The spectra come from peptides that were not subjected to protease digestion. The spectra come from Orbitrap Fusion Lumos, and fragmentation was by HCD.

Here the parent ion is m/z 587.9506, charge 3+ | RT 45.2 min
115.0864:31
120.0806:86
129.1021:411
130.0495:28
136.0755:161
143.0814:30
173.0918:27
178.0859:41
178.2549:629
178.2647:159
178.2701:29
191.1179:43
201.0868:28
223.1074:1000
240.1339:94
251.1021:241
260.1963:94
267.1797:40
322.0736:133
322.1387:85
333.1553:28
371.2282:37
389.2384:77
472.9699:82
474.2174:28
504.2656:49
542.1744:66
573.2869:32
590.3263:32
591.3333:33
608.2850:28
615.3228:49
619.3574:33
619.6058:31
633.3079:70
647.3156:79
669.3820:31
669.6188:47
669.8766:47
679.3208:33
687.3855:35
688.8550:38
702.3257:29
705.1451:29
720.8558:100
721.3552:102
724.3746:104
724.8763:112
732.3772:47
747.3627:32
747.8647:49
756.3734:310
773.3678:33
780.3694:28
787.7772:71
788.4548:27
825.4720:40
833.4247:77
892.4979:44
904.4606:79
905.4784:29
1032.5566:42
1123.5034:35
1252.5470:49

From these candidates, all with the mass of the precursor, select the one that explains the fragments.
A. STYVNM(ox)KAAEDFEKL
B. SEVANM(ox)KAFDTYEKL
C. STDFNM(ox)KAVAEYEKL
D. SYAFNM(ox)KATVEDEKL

Choice D, SYAFNM(ox)KATVEDEKL.

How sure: 0.99
Assignments:
F immonium 120.0806
Y immonium 136.0755
int(AT) 173.0918
a2 223.1074
b2 251.1021
y2 260.1963
b3 322.1387
int(AFN) 333.1553
y3-H2O 371.2282
y3 389.2384
y4 504.2656
y11-CH4SO++ 615.3228
y5 633.3079
y11++ 647.3156
y12-CH4SO++ 688.8550
y12++ 720.8558
y12++ M+1 721.3552
y13-CH4SO++ 724.3746
y13-CH4SO++ M+1 724.8763
y6 732.3772
y13-H2O++ 747.3627
y13-NH3++ 747.8647
y13++ 756.3734
y7 833.4247
y8 904.4606
y9 1032.5566